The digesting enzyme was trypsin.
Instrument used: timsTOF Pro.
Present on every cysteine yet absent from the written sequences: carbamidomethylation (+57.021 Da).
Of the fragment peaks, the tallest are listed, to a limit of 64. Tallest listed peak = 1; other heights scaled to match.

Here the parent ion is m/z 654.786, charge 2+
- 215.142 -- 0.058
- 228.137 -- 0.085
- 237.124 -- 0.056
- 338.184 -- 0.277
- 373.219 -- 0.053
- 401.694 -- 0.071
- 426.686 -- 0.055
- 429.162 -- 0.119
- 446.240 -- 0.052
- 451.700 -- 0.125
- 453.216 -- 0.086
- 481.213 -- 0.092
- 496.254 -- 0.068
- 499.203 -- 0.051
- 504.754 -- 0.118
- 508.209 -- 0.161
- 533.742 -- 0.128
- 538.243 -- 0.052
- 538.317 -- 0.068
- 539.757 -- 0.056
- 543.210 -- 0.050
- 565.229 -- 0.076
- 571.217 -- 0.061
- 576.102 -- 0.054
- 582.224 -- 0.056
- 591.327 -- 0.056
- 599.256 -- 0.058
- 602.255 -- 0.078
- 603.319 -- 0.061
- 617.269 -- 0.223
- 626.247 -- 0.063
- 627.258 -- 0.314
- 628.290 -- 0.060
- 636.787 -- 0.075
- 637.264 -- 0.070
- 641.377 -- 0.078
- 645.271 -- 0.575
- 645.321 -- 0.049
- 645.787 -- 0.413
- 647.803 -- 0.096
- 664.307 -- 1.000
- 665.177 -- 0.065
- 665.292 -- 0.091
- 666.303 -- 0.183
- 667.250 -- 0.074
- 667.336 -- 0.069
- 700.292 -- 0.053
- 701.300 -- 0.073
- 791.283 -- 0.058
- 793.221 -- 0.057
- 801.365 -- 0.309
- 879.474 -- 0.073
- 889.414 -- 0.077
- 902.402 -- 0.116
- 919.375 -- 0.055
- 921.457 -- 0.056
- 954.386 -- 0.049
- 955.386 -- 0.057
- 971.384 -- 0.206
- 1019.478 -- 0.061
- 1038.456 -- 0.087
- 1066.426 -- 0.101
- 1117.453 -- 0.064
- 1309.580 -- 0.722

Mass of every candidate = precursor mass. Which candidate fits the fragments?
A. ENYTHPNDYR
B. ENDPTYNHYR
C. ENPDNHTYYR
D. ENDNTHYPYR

It's A: ENYTHPNDYR. Count of matched b and y ions: 9 for A, 2 for B, 2 for C and 2 for D.

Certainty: 98%
Ion assignments: 664.307 -> y5, 645.271 -> b5, 645.787 -> prec-H2O^2, 627.258 -> b5-H2O, 801.365 -> y6, 338.184 -> y2, 617.269 -> a5, 971.384 -> b8, 508.209 -> b4, 451.700 -> y7^2, 902.402 -> y7, 453.216 -> y3